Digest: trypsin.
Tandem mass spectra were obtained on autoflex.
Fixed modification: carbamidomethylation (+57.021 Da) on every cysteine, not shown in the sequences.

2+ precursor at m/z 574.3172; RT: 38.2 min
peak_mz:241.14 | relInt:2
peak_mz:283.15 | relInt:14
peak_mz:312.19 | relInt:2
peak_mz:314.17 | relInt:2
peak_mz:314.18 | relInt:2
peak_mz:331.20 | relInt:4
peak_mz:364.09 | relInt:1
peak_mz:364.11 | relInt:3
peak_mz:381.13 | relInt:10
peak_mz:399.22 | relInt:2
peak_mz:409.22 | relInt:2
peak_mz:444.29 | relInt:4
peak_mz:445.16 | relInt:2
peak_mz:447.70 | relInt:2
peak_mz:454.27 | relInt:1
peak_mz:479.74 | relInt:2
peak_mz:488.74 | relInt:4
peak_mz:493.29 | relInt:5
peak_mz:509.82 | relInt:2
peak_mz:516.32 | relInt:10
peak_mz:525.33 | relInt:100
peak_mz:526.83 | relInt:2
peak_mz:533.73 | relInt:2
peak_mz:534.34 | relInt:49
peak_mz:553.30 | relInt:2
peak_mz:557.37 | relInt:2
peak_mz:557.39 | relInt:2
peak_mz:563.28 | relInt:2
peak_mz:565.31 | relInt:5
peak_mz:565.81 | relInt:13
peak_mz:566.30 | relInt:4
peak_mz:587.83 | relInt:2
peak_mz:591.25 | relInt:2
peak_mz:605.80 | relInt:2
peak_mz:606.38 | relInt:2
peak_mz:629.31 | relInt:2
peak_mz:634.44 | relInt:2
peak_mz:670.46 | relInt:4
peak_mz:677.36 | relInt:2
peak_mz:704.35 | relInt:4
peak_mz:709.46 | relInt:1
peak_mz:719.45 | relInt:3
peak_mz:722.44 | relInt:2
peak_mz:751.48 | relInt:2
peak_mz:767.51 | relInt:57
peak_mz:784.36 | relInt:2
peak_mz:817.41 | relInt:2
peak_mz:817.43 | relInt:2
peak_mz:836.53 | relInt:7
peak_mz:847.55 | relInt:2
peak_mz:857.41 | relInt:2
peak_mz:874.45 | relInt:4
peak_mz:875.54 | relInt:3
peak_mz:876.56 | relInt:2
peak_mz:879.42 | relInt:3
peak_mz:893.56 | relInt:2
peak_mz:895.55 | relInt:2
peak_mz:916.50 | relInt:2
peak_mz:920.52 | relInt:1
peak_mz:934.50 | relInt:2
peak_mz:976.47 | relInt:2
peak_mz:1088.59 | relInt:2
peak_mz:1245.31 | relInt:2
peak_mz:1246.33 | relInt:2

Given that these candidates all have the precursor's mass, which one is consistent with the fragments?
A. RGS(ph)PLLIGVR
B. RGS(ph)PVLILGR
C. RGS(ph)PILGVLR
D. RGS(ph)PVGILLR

Selected: A, RGS(ph)PLLIGVR. The matched b and y ions number 12 for A, 5 for B, 8 for C and 4 for D.

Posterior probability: 99%
Assigned peaks: {"283.15": "b3-H3PO4", "314.18": "y3-NH3", "331.20": "y3", "364.09": "b3-NH3", "381.13": "b3", "409.22": "b7 2+", "444.29": "y4", "493.29": "b5-H3PO4", "525.33": "parent-H3PO4 2+", "557.37": "y5", "565.31": "parent-H2O 2+", "565.81": "parent-NH3 2+", "591.25": "b5", "606.38": "b6-H3PO4", "670.46": "y6", "704.35": "b6", "719.45": "b7-H3PO4", "767.51": "y7", "817.43": "b7", "836.53": "y8-H3PO4", "857.41": "b8-NH3", "874.45": "b8", "875.54": "b9-H3PO4", "893.56": "y9-H3PO4", "916.50": "y8-H2O", "934.50": "y8"}